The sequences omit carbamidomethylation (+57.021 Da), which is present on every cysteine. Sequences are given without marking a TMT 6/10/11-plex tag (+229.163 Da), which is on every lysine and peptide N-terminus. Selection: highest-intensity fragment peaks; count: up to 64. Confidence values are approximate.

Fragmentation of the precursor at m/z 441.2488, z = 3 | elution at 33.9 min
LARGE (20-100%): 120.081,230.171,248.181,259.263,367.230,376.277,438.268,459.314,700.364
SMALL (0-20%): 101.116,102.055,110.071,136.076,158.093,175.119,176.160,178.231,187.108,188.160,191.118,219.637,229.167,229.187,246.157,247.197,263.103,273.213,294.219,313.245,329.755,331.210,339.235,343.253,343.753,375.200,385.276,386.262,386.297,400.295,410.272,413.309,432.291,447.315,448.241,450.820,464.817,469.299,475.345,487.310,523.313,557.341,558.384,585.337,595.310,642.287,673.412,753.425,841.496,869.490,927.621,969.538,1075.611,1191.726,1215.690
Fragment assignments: y1 +K at 376.28; y2 +M(ox) at 523.31; b1 +H at 367.23; b2 +A at 438.27; b2++ at 219.64; b3 +F at 585.34; b4 +D at 700.36; y2-CH4SO at 459.31; y3-CH4SO at 558.38; y4-CH4SO at 673.41; a1 at 339.24; a2 at 410.27; a3 at 557.34; imm H at 110.07; imm F at 120.08; whole tag at 230.17
Candidate: HAFDVM(ox)K
Estimated confidence: 0.99
Also possible: nothing close
Molecular formula: C54[13C]8H98N12[15N]2O15S
Theoretical neutral mass: 1320.7266 Da
Mass error: -1.5 ppm
Share of listed intensity explained: 55%
Measured neutral mass: 1320.725 Da
Stretches of unproven order: none

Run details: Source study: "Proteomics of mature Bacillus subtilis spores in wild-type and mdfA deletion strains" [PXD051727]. The biological source of the sample is Bacillus subtilis PY79. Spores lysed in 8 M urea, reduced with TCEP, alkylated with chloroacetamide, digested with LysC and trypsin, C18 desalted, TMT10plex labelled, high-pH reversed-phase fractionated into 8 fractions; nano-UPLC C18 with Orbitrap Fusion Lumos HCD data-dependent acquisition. For digestion, trypsin was used.